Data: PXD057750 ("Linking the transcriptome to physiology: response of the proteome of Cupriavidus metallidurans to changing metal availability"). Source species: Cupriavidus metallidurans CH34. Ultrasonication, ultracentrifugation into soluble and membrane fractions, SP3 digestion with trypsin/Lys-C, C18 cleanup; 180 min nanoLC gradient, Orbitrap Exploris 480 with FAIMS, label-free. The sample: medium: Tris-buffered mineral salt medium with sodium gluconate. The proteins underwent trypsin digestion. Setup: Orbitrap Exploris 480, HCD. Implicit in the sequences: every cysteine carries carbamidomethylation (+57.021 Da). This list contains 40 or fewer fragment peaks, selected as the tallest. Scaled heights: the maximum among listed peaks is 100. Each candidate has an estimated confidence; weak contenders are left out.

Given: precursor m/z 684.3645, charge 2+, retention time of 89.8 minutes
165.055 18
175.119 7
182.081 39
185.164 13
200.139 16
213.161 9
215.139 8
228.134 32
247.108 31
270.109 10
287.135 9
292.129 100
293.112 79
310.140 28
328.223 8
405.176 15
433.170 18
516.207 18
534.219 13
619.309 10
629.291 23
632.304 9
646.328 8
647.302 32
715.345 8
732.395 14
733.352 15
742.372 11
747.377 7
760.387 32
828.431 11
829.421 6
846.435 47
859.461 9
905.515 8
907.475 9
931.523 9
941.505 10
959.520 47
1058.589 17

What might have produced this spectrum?
- AKPDGYTLLVQY [0.99]

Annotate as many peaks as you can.
182.081: y1 +Y, 310.140: y2 +Q, 200.139: b2 +AK, 632.304: b6, 733.352: b7 +T, 846.435: b8 +L, 959.520: b9 +L, 1058.589: b10 +V, 292.129: y2-H2O, 293.112: y2-NH3, 715.345: b7-H2O, 828.431: b8-H2O, 941.505: b9-H2O, 931.523: a9, 185.164: internal-LV-CO, 213.161: internal-LV, 215.139: internal-TL, 228.134: internal-VQ, 270.109: internal-PDG, 328.223: internal-TLL, 433.170: internal-PDGY, 534.219: internal-PDGYT, 647.302: internal-PDGYTL

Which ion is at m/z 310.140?
m/z 310.140, ion y2, the last 2 residues (QY), charge 1+.